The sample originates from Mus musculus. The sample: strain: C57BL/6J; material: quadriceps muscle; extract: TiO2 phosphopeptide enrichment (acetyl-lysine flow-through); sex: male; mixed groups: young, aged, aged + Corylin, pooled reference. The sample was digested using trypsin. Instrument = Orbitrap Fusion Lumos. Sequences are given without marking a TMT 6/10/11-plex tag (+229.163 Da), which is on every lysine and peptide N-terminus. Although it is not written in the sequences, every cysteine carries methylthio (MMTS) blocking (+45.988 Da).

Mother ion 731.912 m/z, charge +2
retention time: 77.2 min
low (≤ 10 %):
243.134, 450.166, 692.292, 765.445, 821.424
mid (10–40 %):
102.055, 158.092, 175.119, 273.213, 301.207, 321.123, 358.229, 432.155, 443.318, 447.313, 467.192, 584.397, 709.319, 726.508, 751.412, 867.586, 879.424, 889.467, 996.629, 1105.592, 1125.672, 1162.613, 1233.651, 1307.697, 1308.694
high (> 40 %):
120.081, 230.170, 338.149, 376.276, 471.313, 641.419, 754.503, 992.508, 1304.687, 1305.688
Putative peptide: AGLLGLLEEM[+31.9898]R, probability 90%
Elemental formula: C60[13C]4H112N15[15N]O20S; Intensity explained: 68%; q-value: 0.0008; Precursor neutral mass: 1461.809 Da; Order not fixed by the main ion series: none
Peak assignments: {"imm E": 102.055, "y1-NH3+": 158.092, "y1+": 175.119, "tag ion": 230.170, "LE internal": 243.134, "a1+": 273.213, "b1+": 301.207, "y2-NH3+": 321.123, "y2+": 338.149, "b2+": 358.229, "a3+": 443.318, "y3-NH3+": 450.166, "y3+": 467.192, "b3+": 471.313, "b4+": 584.397, "b5+": 641.419, "y5-NH3+": 692.292, "y5+": 709.319, "a6+": 726.508, "b6+": 754.503, "b7+": 867.586, "y7+": 879.424, "y8+": 992.508, "b8+": 996.629, "y9+": 1105.592, "b9+": 1125.672, "y10+": 1162.613}